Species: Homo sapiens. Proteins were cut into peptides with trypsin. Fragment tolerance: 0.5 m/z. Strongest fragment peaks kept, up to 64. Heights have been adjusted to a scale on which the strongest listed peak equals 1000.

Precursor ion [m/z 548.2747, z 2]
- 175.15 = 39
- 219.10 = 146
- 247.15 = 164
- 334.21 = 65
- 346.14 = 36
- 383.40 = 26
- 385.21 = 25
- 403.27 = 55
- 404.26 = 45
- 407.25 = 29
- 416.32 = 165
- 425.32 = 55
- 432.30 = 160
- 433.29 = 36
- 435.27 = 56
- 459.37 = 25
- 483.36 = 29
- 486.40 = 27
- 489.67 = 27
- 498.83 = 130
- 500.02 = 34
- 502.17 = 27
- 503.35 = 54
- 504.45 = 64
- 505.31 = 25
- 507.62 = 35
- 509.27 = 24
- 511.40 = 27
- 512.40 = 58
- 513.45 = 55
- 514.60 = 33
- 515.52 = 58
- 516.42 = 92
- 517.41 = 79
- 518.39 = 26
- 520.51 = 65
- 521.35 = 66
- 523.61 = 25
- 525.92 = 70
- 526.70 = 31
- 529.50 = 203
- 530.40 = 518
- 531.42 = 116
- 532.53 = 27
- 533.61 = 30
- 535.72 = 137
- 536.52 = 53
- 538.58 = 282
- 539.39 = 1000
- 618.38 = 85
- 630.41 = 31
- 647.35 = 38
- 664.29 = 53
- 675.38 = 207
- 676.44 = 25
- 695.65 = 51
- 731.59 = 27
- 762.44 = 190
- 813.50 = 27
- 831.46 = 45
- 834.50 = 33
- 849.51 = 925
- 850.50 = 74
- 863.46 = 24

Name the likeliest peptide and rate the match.
VFSSGADGTVR
Assignment confidence: 0.99
Other candidates: -

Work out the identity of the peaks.
- 175.15: y1+
- 219.10: a2+
- 247.15: b2+
- 334.21: b3+
- 403.27: b4-H2O+
- 416.32: y9-H2O++
- 432.30: y4+
- 433.29: y4+ M+1
- 498.83: y10++
- 521.35: a6+
- 539.39: precursor-H2O++
- 618.38: y6+
- 664.29: b7+
- 675.38: y7+
- 676.44: y7+ M+1
- 762.44: y8+
- 831.46: y9-H2O+
- 849.51: y9+
- 850.50: y9+ M+1

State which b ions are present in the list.
b2, b3 and b7.

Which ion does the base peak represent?
At m/z 539.39 the ion is precursor-H2O++, which denotes the whole peptide after loss of water.

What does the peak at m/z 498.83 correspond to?
The peak at m/z 498.83 comes from y10++, that is, the last 10 residues (FSSGADGTVR), charge 2+.

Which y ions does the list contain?
y1, y4, y6, y7, y8, y9 and y10.